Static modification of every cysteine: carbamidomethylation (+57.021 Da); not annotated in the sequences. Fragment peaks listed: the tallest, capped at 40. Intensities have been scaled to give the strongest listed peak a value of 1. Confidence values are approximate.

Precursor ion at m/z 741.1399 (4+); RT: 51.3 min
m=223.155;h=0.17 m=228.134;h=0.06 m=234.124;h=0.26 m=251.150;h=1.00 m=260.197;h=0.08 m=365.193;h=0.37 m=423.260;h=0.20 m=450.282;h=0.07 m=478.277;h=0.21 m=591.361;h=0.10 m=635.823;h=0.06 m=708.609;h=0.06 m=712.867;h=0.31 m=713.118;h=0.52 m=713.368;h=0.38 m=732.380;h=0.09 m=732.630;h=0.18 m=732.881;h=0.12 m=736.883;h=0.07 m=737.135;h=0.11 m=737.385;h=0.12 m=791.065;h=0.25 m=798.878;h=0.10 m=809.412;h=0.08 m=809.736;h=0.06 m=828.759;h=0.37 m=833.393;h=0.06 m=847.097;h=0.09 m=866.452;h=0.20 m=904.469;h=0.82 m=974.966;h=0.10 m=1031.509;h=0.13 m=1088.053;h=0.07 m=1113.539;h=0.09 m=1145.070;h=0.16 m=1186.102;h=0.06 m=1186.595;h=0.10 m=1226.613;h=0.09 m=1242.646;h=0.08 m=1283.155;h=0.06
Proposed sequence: LHNILGVETGGPGGRRAGESGHTVADYLK, 60% / none of these, 40%
Measured neutral mass: 2960.530 Da
What each peak is:
223.155	a2
228.134	internal NI
251.150	b2
260.197	y2
365.193	b3
423.260	y3
450.282	a4
478.277	b4
591.361	b5
712.867	y28 4+
713.118	y28 4+ iso1
713.368	y28 4+ iso2
736.883	precursor-NH3 4+
737.135	precursor-NH3 4+ iso1
737.385	precursor-NH3 4+ iso2
791.065	y24 3+
828.759	y25 3+
847.097	b26 3+
866.452	y26 3+
904.469	y27 3+
1186.102	y24 2+
1186.595	y24 2+ iso1

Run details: Biological source: Homo sapiens. The sample: strain: U2OS; treatment: untreated; time: 0 h; extract: His10-SUMO-2 conjugate purification (denaturing). The digest was prepared with trypsin. Fragmentation by HCD.